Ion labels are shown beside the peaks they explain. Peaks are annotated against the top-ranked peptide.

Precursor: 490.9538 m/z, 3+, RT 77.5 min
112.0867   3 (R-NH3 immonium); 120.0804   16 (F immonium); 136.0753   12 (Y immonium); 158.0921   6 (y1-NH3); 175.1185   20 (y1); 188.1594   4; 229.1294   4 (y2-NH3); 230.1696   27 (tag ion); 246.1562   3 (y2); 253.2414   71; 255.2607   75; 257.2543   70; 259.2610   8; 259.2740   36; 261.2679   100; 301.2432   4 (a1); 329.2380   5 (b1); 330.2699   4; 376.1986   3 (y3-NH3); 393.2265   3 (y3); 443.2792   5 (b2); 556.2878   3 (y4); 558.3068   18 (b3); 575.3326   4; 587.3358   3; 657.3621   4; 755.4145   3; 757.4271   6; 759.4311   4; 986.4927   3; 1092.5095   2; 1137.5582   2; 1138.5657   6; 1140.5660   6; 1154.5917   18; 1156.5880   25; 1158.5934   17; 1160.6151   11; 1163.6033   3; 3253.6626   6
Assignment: (tmt)-VNDK(tmt)YFAR [99%]
Modifications: a TMT 6/10/11-plex tag on the N-terminus and a TMT 6/10/11-plex tag on K4
Calculated mass: 1469.8396 Da
Precursor error: -0.0 ppm
Matched intensity: 21%
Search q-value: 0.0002
Stretches of unproven order: none

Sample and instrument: The sample material stems from Mytilus galloprovincialis. Sample conditions: run type: fraction series; material: gills; mixed conditions: control, solvent control (acetone) and TDCPP 10 µg/L at 7 and 28 days; extract: high pH reversed-phase peptide fraction; fraction: fraction 6. The protease here was trypsin. Instrument: LTQ Orbitrap Elite.